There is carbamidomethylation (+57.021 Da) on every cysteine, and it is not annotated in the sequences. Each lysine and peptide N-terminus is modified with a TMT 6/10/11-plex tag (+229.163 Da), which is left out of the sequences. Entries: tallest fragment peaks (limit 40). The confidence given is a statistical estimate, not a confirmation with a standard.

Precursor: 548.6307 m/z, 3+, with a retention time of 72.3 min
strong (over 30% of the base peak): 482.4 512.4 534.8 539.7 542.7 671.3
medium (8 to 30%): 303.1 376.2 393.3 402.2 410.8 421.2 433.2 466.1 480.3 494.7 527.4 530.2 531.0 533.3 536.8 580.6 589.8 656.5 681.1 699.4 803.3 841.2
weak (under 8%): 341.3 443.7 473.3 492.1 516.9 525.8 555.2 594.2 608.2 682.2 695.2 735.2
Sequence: VLLTFCSQYGAR (confident, 99%)
Elemental formula: C71[13C]4H119N18[15N]O20S; Theoretical neutral mass: 1642.8704 Da; Precursor error: -0.1 ppm; Bond coverage: 8 of 11; Source protein: Rho family-interacting cell polarization regulator 1 (Ripor1, Q68FE6); Organism: Mus musculus; Residues whose order the peaks leave open: V1-L3, G10-A11
Identified fragments:
mz,ion
542.7,prec-H2O+++
671.3,b9++
482.4,b6++
681.1,y6+
466.1,y4+
494.7,y8++
303.1,y3+
421.2,y7++
656.5,b4+
803.3,b5+
841.2,y7+
589.8,b8++
527.4,a3+
341.3,y6++
555.2,b3+
735.2,b11++
525.8,b7++
682.2,y6+ 13C
594.2,y5+
516.9,b7-H2O++
473.3,b6-H2O++

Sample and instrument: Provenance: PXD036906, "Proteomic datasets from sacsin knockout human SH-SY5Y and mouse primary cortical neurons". The sample was obtained from Mus musculus. Enzyme: trypsin. MS/MS fragmentation: CID. The fragment scans are low resolution (about ±0.5 m/z).